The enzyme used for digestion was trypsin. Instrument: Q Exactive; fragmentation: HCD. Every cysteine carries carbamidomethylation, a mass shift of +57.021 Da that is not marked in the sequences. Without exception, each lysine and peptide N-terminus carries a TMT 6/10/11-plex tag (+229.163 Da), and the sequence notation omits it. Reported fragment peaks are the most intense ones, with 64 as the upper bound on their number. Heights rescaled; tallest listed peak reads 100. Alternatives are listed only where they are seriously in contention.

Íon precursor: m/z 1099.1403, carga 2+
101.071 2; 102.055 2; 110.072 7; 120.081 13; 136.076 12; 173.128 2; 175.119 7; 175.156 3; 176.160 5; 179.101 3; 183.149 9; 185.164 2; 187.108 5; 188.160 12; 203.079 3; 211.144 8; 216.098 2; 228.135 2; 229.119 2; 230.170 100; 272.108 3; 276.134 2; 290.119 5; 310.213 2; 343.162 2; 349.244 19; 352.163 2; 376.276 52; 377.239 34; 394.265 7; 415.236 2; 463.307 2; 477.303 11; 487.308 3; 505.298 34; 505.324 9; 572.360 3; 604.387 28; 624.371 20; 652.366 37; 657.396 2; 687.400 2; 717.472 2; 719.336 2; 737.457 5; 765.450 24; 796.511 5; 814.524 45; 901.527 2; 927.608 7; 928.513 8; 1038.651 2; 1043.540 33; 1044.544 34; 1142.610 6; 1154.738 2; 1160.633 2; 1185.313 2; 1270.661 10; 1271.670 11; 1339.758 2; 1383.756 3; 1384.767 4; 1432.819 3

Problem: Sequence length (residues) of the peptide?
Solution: Length: 14 residues.

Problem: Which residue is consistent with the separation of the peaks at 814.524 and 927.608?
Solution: Spacing 113.084 -> leucine or isoleucine (L/I), residue mass 113.084.

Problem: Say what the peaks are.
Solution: 101.071 imm(Q), 102.055 imm(E), 120.081 imm(F), 136.076 imm(Y), 183.149 internal-LP-CO, 211.144 internal-LP, 228.135 internal-VQ, 229.119 internal-VE, 230.170 whole tag, 276.134 internal-QF, 310.213 internal-PIV, 343.162 internal-DVQ, 349.244 a1, 376.276 y1, 377.239 b1, 477.303 a2, 487.308 y2-H2O, 505.298 b2, 505.324 y2, 604.387 y3, 624.371 a3, 652.366 b3, 717.472 y4, 737.457 a4, 765.450 b4, 796.511 y5-H2O, 814.524 y5, 927.608 y6, 928.513 b5, 1043.540 b6, 1044.544 b6 isotope, 1142.610 b7, 1154.738 y8, 1270.661 b8, 1271.670 b8 isotope, 1383.756 b9, 1384.767 b9 isotope, 1432.819 y10

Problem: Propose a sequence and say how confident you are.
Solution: FQFLYDVQLPIVEK - 99%

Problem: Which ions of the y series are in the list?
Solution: y1, y2, y3, y4, y5, y6, y8 and y10.